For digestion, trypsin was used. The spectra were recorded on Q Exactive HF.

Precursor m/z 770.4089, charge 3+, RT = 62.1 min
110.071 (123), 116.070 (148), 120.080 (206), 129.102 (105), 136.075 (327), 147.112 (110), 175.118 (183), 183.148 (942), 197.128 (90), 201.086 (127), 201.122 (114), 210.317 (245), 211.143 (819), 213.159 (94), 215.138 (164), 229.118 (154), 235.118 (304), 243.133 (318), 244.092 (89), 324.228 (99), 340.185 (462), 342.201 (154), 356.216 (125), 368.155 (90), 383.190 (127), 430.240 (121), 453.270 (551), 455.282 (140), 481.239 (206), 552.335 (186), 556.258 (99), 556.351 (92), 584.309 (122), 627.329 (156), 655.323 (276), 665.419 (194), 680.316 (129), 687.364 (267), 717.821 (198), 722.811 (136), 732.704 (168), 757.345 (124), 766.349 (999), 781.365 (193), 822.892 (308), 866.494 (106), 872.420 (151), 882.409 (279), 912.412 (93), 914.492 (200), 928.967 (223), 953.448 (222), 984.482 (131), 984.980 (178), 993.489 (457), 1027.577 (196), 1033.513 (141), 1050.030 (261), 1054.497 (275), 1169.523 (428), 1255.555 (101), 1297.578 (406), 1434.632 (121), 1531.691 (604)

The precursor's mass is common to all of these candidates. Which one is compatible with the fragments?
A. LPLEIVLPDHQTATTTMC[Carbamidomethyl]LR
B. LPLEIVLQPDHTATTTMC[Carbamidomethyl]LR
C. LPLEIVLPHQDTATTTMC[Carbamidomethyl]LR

C; LPLEIVLPHQDTATTTMC[Carbamidomethyl]LR. For the b and y ions, the match counts are 19 for A, 17 for B and 21 for C.

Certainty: 0.99
Annotated peaks: immonium H at 110.071, y1 at 175.118, a2 at 183.148, b2 at 211.143, int IV at 213.159, int LE-CO at 215.138, int PH at 235.118, int LE at 243.133, int QD at 244.092, b3 at 324.228, int PLE at 340.185, int EIV at 342.201, int LEI at 356.216, b4 at 453.270, int LEIV at 455.282, int PLEIV at 552.335, b6 at 665.419, y5 at 680.316, y12++ at 717.821, y19+++ at 732.704, y13-H2O++ at 757.345, y13++ at 766.349, y6 at 781.365, y14++ at 822.892, y15++ at 872.420, y7 at 882.409, y16++ at 928.967, y8 at 953.448, y17-H2O++ at 984.482, y17-NH3++ at 984.980, y17++ at 993.489, y18++ at 1050.030, y9 at 1054.497, y10 at 1169.523, y11 at 1297.578, y12 at 1434.632, y13 at 1531.691